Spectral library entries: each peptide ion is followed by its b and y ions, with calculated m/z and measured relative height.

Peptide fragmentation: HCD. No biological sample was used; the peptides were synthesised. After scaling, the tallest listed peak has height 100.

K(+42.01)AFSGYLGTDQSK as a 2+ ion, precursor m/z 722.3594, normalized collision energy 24
147.113: 3% <y1> / 234.145: 6% <y2> / 242.150: 63% <b2> / 362.203: 5% <y3> / 389.218: 48% <b3> / 476.250: 13% <b4> / 477.230: 9% <y4> / 533.272: 5% <b5> / 578.278: 6% <y5> / 601.788: 7% <y11++> /
635.299: 42% <y6> / 696.335: 12% <b6> / 748.384: 32% <y7> / 809.419: 13% <b7> / 866.441: 2% <b8> / 911.447: 16% <y8> / 967.488: 1% <b9> / 968.468: 46% <y9> / 1055.500: 65% <y10> / 1082.515: 4% <b10> /
1202.569: 100% <y11> / 1210.574: 2% <b11> / 1273.606: 18% <y12> / 1297.606: 2% <b12>

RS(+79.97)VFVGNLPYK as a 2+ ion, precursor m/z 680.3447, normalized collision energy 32
147.113: 25% <y1> / 310.176: 20% <y2> / 324.107: 9% <b2> / 407.229: 100% <y3> / 477.234: 6% <b8++> / 520.313: 7% <y4> / 570.244: 7% <b4> / 669.312: 13% <b5> / 691.377: 8% <y6> / 726.333: 3% <b6> /
790.446: 5% <y7> / 840.376: 32% <b7> / 937.514: 6% <y8> / 953.460: 34% <b8> / 1036.583: 7% <y9> / 1213.577: 3% <b10>

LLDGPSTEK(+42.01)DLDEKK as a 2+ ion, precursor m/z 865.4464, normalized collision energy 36
147.113: 36% <y1> / 227.175: 65% <b2> / 275.208: 59% <y2> / 342.202: 26% <b3> / 399.224: 25% <b4> / 404.250: 53% <y3> / 519.277: 56% <y4> / 574.296: 10% <y9++> / 632.361: 76% <y5> / 666.338: 35% <y11++> /
694.849: 37% <y12++> / 747.388: 59% <y6> / 917.494: 100% <y7> / 1046.536: 50% <y8> / 1147.584: 64% <y9> / 1234.616: 74% <y10> / 1331.669: 42% <y11> / 1388.690: 59% <y12> / 1503.717: 45% <y13>